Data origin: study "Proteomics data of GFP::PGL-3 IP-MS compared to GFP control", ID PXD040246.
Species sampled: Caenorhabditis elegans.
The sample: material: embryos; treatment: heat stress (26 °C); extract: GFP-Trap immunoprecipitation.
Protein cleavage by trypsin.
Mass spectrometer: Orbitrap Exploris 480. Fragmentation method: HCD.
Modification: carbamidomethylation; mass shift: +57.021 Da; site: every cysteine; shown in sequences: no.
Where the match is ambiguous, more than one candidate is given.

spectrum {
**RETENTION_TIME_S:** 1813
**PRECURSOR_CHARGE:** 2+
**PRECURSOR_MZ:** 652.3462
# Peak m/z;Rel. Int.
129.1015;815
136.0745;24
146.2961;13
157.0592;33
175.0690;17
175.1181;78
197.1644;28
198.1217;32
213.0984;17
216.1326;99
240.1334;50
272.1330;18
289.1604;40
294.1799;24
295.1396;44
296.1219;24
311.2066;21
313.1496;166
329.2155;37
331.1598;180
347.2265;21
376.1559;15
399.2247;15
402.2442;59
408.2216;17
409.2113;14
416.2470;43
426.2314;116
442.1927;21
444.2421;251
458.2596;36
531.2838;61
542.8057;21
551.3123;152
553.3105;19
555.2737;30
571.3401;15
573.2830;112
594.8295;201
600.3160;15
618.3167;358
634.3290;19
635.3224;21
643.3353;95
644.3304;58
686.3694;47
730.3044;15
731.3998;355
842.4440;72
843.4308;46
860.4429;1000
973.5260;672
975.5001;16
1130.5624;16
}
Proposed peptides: {"SKVEELSNELR": "95%"}
Precursor error: -0.1 ppm
Intensity explained: 46%
Cleavages seen: 6 of 10
From protein: Protein bicaudal D homolog (bicd-1, V6CJ04)
Location: 638-648
Species: Caenorhabditis elegans
Measured neutral mass: 1302.678 Da
Ion assignments:
y1 175.12
b2-H2O 198.12
b2 216.13
a4 416.25
b4-H2O 426.23
b4 444.24
y4 531.28
b5-H2O 555.27
b5 573.28
y5 618.32
precursor-H2O++ 643.34
b6 686.37
y6 731.40
y7 860.44